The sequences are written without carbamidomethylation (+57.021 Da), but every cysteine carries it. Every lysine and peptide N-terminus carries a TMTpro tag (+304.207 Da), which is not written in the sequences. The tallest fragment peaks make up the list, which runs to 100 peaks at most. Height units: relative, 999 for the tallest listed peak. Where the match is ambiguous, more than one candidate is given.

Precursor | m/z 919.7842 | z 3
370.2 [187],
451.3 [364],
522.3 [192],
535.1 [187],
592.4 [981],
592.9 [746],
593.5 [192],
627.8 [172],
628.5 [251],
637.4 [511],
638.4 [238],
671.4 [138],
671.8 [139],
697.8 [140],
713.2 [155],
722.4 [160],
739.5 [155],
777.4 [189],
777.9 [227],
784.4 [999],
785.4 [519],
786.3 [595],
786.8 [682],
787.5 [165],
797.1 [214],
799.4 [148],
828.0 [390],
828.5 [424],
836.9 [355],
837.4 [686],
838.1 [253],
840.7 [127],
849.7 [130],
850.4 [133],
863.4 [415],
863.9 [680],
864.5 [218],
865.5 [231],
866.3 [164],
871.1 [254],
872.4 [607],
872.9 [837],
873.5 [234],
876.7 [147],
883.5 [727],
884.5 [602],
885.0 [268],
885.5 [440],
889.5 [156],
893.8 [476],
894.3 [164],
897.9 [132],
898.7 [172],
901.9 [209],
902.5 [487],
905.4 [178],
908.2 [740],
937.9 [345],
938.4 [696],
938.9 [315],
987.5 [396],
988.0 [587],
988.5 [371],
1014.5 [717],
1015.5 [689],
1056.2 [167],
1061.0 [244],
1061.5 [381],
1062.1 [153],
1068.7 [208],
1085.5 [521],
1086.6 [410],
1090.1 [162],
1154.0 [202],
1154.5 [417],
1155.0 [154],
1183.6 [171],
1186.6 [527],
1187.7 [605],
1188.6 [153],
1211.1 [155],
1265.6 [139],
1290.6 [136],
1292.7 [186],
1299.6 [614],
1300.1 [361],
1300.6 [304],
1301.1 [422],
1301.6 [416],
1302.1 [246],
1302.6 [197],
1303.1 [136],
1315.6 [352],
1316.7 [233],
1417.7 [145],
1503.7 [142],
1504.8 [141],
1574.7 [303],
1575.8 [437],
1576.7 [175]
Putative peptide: RYDLSEDASTETAMVFGELYR (prob. 0.99)
Modified residues: only the fixed ones; Elemental formula: C114[13C]7H186N28[15N]2O41S; Precursor error: +0.7 ppm; Matched intensity: 38%; Cleavages seen: 13 of 20; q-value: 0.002; Precursor neutral mass: 2756.331 Da; Termini: one end was not made by the enzyme
Peak annotations: 784.4 is y6+, 592.4 is b7++, 883.5 is y7+, 1014.5 is y8+, 938.4 is b14++, 786.8 is b11++, 872.4 is b13++, 988.0 is b15++, 1186.6 is y10+, 1085.5 is y9+, 785.4 is y6+ M+1, 637.4 is y5+, 1154.5 is b18++, 1086.6 is y9+ M+1, 451.3 is y3+, 836.9 is b12++, 1315.6 is y11+, 1574.7 is y14+, 1061.0 is b16++, 638.4 is y5+ M+1, 1316.7 is y11+ M+1, 865.5 is y7-H2O+, 777.4 is b11-H2O++, 370.2 is b3++, 627.8 is b8++, 1183.6 is b7+, 866.3 is y7-H2O+ M+1, 739.5 is b3+, 1211.1 is b19++, 1503.7 is y13+, 1504.8 is y13+ M+1, 671.4 is b9++

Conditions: Species of origin: Streptomyces formicae. Recorded for this sample: material: whole-cell biomass; medium: SFM agar; time: 5 days growth. For digestion, trypsin was used. Spectra were recorded on Orbitrap Eclipse using CID fragmentation. Fragment tolerance: 0.5 m/z.